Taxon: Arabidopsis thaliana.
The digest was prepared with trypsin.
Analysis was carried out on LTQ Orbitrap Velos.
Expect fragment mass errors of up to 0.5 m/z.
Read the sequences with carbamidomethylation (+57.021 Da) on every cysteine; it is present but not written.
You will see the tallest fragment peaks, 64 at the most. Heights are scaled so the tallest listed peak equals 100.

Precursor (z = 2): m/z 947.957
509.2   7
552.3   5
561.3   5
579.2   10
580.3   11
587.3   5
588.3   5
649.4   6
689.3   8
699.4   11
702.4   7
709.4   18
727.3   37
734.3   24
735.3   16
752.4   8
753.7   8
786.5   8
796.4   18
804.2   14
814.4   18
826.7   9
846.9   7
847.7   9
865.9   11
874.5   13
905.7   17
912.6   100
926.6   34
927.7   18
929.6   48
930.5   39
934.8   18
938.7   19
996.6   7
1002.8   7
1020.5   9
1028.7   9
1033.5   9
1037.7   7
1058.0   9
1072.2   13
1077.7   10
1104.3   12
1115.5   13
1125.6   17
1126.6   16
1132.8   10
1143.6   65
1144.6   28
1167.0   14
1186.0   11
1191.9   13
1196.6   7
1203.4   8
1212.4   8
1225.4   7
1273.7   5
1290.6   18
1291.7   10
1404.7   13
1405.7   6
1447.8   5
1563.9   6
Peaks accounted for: 561.3 y5, 689.3 y6 +K, 804.2 y7 +D, 1143.6 y10 +PT(+27.99)I, 1290.6 y11 +F, 1404.7 y12 +N, 752.4 b6, 1447.8 b12, 786.5 y7-H2O, 1125.6 y10-H2O, 1273.7 y11-NH3, 587.3 b5-H2O, 734.3 b6-H2O, 874.5 b15++ or y15-H2O++, 1144.6 y10 iso1, 1291.7 y11 iso1, 1405.7 y12 iso1
Call: EITFNFPT(+27.99)IDKLDGQE (0.85) or anything else (0.15)
PTMs: formylation on T8; Chemical formula: C85H127N19O30; Bonds covered: 7 of 15; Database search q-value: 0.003; Measured neutral mass: 1893.899 Da; Order not shown by the fragments: E1-F4, P7-I9, D13-E16